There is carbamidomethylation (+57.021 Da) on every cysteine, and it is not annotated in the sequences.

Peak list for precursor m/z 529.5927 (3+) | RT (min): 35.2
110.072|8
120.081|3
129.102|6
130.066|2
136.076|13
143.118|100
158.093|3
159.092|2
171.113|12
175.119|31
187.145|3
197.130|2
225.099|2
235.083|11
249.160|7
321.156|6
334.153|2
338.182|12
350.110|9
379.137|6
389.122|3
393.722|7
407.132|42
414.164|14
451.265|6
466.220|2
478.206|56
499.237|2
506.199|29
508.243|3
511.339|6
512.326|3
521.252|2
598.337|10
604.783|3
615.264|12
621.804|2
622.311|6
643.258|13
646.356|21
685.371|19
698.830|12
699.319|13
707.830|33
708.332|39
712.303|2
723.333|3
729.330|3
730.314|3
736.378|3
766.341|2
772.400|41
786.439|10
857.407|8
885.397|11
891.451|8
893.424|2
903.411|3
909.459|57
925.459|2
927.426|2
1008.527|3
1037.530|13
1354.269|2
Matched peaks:
y1 +R	175.12
y2 +Y	338.18
y3 +I	451.27
y4 +F	598.34
y5 +S	685.37
y6 +S	772.40
y7 +H	909.46
y8 +V	1008.53
y1-NH3	158.09
y2-NH3	321.16
y7-H2O	891.45
y10-NH3++	621.80
y12-NH3++	707.83
b8-NH3	885.40
immonium H	110.07
immonium F	120.08
immonium Y	136.08
y12-NH3++ isotope	708.33
Assignment: [+42.0106]-LGDNHVHSSFIYR
Estimated probability: 90%
Molecular formula: C71H103N21O21 | Monoisotopic mass: 1585.7637 Da | Bond coverage: 8 of 12 | Stretches of unproven order: L1-H5

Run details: The sample was taken from Homo sapiens. The technique used to fragment the peptides was HCD.